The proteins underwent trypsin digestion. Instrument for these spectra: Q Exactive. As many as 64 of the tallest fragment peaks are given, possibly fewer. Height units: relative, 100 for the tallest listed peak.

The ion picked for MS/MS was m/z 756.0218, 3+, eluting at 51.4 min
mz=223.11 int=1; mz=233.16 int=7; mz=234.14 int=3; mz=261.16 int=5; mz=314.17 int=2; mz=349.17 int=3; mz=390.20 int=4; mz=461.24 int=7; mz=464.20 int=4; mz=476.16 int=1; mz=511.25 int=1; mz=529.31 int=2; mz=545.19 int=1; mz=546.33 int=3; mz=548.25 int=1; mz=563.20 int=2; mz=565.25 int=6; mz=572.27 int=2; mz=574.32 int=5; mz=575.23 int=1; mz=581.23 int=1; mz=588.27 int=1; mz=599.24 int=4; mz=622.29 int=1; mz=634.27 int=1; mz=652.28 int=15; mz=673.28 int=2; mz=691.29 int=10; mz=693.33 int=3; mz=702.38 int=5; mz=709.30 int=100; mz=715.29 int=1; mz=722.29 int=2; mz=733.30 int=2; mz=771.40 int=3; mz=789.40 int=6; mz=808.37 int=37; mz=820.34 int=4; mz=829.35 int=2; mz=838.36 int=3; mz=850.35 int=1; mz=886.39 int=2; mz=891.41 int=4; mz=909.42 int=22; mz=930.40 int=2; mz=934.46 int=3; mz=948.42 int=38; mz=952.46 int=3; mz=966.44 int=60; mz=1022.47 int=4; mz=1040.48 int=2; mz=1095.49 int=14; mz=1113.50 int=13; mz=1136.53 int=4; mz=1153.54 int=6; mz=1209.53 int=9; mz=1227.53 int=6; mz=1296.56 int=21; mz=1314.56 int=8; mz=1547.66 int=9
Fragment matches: 233.16 a2; 234.14 y2; 261.16 b2; 314.17 int(LEA); 349.17 y3; 390.20 b3; 461.24 b4; 464.20 y4; 546.33 a5; 548.25 y11-H2O++; 565.25 y5; 574.32 b5; 634.27 y6-H2O; 652.28 y6; 691.29 y7-H2O; 702.38 b6; 709.30 y7; 771.40 b7-H2O; 808.37 y8; 838.36 y16-NH3++; 891.41 y9-H2O; 909.42 y9; 930.40 y18-NH3++; 934.46 b8-H2O; 948.42 y10-H2O; 952.46 b8; 966.44 y10; 1022.47 b9-NH3; 1095.49 y11-H2O; 1113.50 y11; 1136.53 b10-NH3; 1153.54 b10; 1209.53 y12-H2O; 1227.53 y12; 1296.56 y13-H2O; 1314.56 y13; 1547.66 y15-NH3
Suggested sequence: FLEALQSYSNFGTVGSTDDSK
Match confidence: 0.99
Molecular formula: C99H148N24O37; Monoisotopic mass: 2265.0437 Da; Precursor mass error: -0.1 ppm; Cleavages seen: 17 of 20; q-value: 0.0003; Neutral mass: 2265.044 Da; Order not shown by the fragments: F1-L2, S7-Y8, S20-K21